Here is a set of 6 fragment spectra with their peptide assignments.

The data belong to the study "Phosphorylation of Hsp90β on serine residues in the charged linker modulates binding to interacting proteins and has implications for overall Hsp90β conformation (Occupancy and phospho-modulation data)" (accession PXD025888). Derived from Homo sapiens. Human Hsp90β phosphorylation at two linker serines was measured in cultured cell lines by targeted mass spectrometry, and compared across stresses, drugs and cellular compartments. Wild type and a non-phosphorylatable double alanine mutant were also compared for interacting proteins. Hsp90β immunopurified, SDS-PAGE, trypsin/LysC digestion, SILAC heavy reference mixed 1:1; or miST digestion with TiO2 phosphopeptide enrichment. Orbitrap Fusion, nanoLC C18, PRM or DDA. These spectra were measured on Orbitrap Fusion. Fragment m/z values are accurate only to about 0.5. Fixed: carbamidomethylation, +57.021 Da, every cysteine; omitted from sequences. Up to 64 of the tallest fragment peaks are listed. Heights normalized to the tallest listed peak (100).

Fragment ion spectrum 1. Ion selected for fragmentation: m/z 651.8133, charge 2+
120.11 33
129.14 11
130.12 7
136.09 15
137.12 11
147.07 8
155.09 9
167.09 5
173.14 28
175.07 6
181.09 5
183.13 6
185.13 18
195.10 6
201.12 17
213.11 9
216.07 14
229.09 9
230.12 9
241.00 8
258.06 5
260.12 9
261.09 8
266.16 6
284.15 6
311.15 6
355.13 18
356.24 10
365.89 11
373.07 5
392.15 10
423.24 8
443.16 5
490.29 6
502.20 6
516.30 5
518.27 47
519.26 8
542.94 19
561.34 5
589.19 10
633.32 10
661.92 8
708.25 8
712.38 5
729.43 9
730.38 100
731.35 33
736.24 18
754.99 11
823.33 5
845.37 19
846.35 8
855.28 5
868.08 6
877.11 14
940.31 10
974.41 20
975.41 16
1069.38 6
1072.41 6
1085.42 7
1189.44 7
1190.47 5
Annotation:
* 185.13 = y1
* 355.13 = y3
* 518.27 = y4
* 633.32 = y5
* 730.38 = y6
* 365.89 = y6(2+)
* 845.37 = y7
* 423.24 = y7(2+)
* 974.41 = y8
* 1189.44 = y10
* 201.12 = b2
* 167.09 = y1-H2O
* 712.38 = y6-H2O
* 1085.42 = y9-NH3
* 542.94 = y9-H2O(2+)
* 183.13 = b2-H2O
* 311.15 = b3-H2O
* 173.14 = a2
* 136.09 = immonium Y
* 519.26 = y4 13C
* 731.35 = y6 13C
* 846.35 = y7 13C
* 975.41 = y8 13C
* 1190.47 = y10 13C
Rank 1: LSQEDPDYGIR[Label:13C(6)15N(4)]
Confidence: 0.99

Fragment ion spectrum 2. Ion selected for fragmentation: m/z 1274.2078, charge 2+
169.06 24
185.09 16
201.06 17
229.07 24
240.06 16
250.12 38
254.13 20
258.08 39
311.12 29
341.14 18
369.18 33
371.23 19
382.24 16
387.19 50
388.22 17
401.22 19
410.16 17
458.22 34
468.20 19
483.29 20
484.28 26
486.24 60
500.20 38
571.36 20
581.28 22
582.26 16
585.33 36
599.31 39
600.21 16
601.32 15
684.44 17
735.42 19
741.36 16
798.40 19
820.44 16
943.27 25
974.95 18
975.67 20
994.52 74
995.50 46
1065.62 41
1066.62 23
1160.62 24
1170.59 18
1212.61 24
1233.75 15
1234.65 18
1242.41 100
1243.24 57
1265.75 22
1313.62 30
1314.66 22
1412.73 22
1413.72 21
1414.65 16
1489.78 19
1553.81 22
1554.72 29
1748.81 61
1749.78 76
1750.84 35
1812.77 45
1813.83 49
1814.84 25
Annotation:
* 254.13 = y2
* 484.28 = y4
* 585.33 = y5
* 684.44 = y6
* 798.40 = y7
* 994.52 = y9
* 1065.62 = y10
* 1212.61 = y11
* 1313.62 = y12
* 1412.73 = y13
* 1812.77 = y17
* 974.95 = y18(2+)
* 1160.62 = y22(2+)
* 229.07 = b2
* 387.19 = b4
* 486.24 = b5
* 599.31 = b6
* 735.42 = b7
* 1234.65 = b12
* 1553.81 = b15
* 369.18 = b4-H2O
* 468.20 = b5-H2O
* 581.28 = b6-H2O
* 201.06 = a2
* 458.22 = a5
* 571.36 = a6
* 388.22 = b4 13C
* 600.21 = b6 13C
* 995.50 = y9 13C
* 1066.62 = y10 13C
* 1314.66 = y12 13C
* 1413.72 = y13 13C
* 1813.83 = y17 13C
Rank 1: VETGVLK[Label:13C(6)15N(2)]PGM[Oxidation]VVTFAPVNVTTEVK[Label:13C(6)15N(2)]
Confidence: 0.99

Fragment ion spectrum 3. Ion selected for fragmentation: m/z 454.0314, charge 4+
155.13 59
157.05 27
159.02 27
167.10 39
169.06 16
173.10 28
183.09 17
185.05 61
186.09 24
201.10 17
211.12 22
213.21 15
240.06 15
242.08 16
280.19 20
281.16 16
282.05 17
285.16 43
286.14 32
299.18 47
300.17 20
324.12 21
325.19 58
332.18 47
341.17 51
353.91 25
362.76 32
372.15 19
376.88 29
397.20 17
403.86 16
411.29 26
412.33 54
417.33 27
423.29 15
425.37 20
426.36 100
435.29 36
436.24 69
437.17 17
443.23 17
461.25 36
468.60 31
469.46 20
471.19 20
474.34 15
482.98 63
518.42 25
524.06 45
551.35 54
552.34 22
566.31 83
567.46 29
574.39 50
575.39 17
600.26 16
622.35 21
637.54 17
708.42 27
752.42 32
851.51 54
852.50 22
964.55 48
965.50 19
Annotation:
* 155.13 = y1
* 325.19 = y3
* 566.31 = y5
* 425.37 = y8(2+)
* 183.09 = b3(2+)
* 851.51 = b7
* 426.36 = b7(2+)
* 964.55 = b8
* 482.98 = b8(2+)
* 435.29 = y4-H2O
* 376.88 = b6(2+) or y7(2+)
* 752.42 = y7 or b6
* 567.46 = y5 13C
* 852.50 = b7 13C
* 965.50 = b8 13C
Rank 1: LK[Label:13C(6)15N(2)]DHHLVIPSVLQGLK[Label:13C(6)15N(2)]
Confidence: 0.99

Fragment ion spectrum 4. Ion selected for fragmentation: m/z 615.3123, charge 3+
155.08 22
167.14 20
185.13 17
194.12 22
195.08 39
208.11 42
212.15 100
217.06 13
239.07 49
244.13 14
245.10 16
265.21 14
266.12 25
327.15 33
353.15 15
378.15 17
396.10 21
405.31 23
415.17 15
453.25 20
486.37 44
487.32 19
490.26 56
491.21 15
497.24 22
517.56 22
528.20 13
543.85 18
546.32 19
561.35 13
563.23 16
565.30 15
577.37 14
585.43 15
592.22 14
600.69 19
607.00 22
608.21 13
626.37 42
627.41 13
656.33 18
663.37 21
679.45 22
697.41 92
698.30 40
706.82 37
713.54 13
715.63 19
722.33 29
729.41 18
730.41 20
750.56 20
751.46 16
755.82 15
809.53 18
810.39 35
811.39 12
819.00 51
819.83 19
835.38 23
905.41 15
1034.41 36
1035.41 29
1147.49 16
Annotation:
* 155.08 = y1
* 212.15 = y2
* 327.15 = y3
* 490.26 = y4
* 626.37 = y5
* 697.41 = y6
* 810.39 = y7
* 585.43 = y10(2+)
* 819.00 = y14(2+)
* 208.11 = b2
* 905.41 = b8
* 453.25 = b8(2+)
* 1034.41 = b9
* 517.56 = b9(2+)
* 1147.49 = b10
* 194.12 = y2-H2O
* 195.08 = y2-NH3
* 565.30 = b10-H2O(2+)
* 546.32 = a5 or y14(3+)
* 491.21 = y4 13C
* 627.41 = y5 13C
* 698.30 = y6 13C
* 811.39 = y7 13C
* 1035.41 = b9 13C
Rank 1: AK[Label:13C(6)15N(2)]K[Label:13C(6)15N(2)]DDTDDEIAK[Label:13C(6)15N(2)]YDGK[Label:13C(6)15N(2)]
Confidence: 0.99

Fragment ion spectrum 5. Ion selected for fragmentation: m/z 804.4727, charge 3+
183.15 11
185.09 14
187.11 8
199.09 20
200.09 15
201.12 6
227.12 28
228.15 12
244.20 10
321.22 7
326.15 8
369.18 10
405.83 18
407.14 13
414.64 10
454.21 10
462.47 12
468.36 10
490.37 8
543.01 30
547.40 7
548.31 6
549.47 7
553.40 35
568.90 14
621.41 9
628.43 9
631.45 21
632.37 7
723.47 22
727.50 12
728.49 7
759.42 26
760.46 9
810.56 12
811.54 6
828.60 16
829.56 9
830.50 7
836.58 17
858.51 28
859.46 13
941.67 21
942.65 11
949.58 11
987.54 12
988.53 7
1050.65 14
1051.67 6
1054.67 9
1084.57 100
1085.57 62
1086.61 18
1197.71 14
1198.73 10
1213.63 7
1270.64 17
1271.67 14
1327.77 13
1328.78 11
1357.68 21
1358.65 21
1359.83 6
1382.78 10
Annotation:
* 185.09 = y1
* 369.18 = y3
* 468.36 = y4
* 631.45 = y5
* 759.42 = y6
* 858.51 = y7
* 987.54 = y8
* 1084.57 = y9
* 543.01 = y9(2+)
* 1213.63 = y10
* 1270.64 = y11
* 1357.68 = y12
* 321.22 = b3
* 628.43 = b6
* 727.50 = b7
* 828.60 = b8
* 941.67 = b9
* 1054.67 = b10
* 1327.77 = b13
* 810.56 = b8-H2O
* 632.37 = y5 13C
* 728.49 = b7 13C
* 760.46 = y6 13C
* 829.56 = b8 13C
* 859.46 = y7 13C
* 942.65 = b9 13C
* 1085.57 = y9 13C
* 1271.67 = y11 13C
* 1328.78 = b13 13C
* 1358.65 = y12 13C
Rank 1: K[Label:13C(6)15N(2)]LAPPLVTLLSGEPEVQYVALR[Label:13C(6)15N(4)]
Confidence: 0.99

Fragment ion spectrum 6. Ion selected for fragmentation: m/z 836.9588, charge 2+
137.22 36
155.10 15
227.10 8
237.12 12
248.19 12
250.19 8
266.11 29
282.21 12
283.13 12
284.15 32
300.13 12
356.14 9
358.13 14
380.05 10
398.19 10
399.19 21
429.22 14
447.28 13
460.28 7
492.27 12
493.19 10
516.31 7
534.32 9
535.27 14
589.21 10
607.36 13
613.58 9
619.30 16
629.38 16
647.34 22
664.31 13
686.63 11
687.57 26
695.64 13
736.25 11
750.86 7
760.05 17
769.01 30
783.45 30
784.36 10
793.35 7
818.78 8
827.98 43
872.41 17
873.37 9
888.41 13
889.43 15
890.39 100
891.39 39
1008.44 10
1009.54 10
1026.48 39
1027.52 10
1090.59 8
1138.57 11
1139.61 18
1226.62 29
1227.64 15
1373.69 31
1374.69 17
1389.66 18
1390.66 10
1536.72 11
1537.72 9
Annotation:
* 155.10 = y1
* 284.15 = y2
* 399.19 = y3
* 535.27 = y4
* 664.31 = y5
* 793.35 = y6
* 890.39 = y7
* 1026.48 = y8
* 1139.61 = y9
* 1226.62 = y10
* 1373.69 = y11
* 687.57 = y11(2+)
* 1536.72 = y12
* 769.01 = y12(2+)
* 300.13 = b2
* 447.28 = b3
* 534.32 = b4
* 647.34 = b5
* 783.45 = b6
* 1138.57 = b9
* 1389.66 = b11
* 137.22 = y1-H2O
* 266.11 = y2-H2O
* 872.41 = y7-H2O
* 282.21 = b2-H2O
* 429.22 = b3-H2O
* 516.31 = b4-H2O
* 629.38 = b5-H2O
* 750.86 = b12-H2O(2+)
* 619.30 = a5
* 760.05 = b12(2+) or y12-H2O(2+)
* 827.98 = p-H2O(2+)
* 784.36 = b6 13C
* 891.39 = y7 13C
* 1027.52 = y8 13C
* 1227.64 = y10 13C
* 1374.69 = y11 13C
* 1390.66 = b11 13C
* 1537.72 = y12 13C
Rank 1: K[Label:13C(6)15N(2)]YFSLK[Label:13C(6)15N(2)]PEEK[Label:13C(6)15N(2)]DEK[Label:13C(6)15N(2)]
Confidence: 0.99